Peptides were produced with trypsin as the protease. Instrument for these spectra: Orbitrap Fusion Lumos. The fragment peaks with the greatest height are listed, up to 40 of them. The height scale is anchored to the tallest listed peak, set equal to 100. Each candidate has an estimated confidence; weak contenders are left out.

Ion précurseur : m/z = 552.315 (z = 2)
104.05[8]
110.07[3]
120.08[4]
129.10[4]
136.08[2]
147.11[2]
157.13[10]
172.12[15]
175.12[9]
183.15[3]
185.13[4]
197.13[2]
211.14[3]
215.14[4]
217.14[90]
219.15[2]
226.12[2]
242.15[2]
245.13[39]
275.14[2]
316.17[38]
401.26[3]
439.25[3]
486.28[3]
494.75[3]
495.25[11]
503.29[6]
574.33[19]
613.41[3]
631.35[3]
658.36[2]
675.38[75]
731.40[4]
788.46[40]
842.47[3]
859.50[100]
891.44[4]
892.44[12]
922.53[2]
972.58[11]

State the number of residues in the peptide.
The peptide has 10 residues.

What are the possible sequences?
MLAITANTLR 0.99

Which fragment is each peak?
859.50 -> y8+, 217.14 -> a2+, 675.38 -> y6+, 788.46 -> y7+, 245.13 -> b2+, 316.17 -> b3+, 574.33 -> y5+, 972.58 -> y9+, 157.13 -> LA-CO internal, 175.12 -> y1+, 104.05 -> immonium M, 503.29 -> y4+, 215.14 -> IT internal, 185.13 -> LA internal, 842.47 -> y8-NH3+, 197.13 -> IT-H2O internal

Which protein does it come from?
Dynamin-like GTPase OPA1, mitochondrial (OPA1, O60313), residues 886 to 895.